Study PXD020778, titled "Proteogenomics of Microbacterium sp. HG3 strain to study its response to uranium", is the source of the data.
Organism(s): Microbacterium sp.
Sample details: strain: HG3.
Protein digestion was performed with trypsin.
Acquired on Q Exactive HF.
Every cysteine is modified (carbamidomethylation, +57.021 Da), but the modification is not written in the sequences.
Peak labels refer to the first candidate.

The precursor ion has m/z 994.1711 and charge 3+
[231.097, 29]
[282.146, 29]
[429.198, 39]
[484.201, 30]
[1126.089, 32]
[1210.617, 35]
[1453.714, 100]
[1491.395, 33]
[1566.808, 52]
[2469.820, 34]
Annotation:
* 1210.617 = y9
* 1453.714 = y11
* 1566.808 = y12
* 1126.089 = y18 2+
* 484.201 = b5-H2O
* 231.097 = internal TE
* 429.198 = internal PTTE
Putative peptide: DSPTTEVLLEESILGWKEYELELMR (uncertain)
Precursor neutral mass: 2979.491 Da